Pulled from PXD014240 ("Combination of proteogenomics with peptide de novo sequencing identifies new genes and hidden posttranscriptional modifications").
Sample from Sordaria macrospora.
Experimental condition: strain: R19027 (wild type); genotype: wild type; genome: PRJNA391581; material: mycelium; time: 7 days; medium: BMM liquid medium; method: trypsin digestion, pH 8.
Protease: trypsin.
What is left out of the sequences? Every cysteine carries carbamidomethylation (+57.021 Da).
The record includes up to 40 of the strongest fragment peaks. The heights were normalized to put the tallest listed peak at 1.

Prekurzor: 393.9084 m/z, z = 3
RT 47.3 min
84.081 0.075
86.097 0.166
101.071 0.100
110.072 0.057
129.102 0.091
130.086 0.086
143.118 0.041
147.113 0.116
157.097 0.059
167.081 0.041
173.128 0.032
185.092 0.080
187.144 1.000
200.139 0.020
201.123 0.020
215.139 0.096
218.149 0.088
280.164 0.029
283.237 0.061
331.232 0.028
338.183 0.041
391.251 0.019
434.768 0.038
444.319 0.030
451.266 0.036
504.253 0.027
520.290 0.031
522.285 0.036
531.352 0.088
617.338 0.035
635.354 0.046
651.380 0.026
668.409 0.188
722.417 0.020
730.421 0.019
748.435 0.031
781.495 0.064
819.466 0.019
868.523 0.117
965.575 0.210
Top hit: TIPSLHSLLAK (99%)
Molecular formula: C54H94N14O15 | Theoretical neutral mass: 1178.7023 Da | Precursor error: +0.9 ppm | Share of listed intensity explained: 86% | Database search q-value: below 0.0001 | Species: Sordaria macrospora | Measured neutral mass: 1178.703 Da | Order not shown by the fragments: T1-I2
Peaks accounted for:
84.081 0.075 "imm K-17"
86.097 0.166 "imm L/I"
101.071 0.100 "unknown"
110.072 0.057 "imm H"
129.102 0.091 "y1-18"
130.086 0.086 "y1-17"
143.118 0.041 "unknown"
147.113 0.116 "y1"
157.097 0.059 "internal-PS-28"
167.081 0.041 "internal-PS-18"
173.128 0.032 "unknown"
185.092 0.080 "internal-PS"
187.144 1.000 "a2"
200.139 0.020 "y2-18"
201.123 0.020 "y2-17"
215.139 0.096 "b2"
218.149 0.088 "y2"
280.164 0.029 "unknown"
283.237 0.061 "unknown"
331.232 0.028 "y3"
338.183 0.041 "internal-SLH"
391.251 0.019 "y7^2"
434.768 0.038 "y8^2"
444.319 0.030 "y4"
451.266 0.036 "internal-LHSL"
504.253 0.027 "unknown"
520.290 0.031 "unknown"
522.285 0.036 "unknown"
531.352 0.088 "y5"
617.338 0.035 "unknown"
635.354 0.046 "internal-PSLHSL"
651.380 0.026 "y6-17"
668.409 0.188 "y6"
722.417 0.020 "unknown"
730.421 0.019 "unknown"
748.435 0.031 "unknown"
781.495 0.064 "y7"
819.466 0.019 "unknown"
868.523 0.117 "y8"
965.575 0.210 "y9"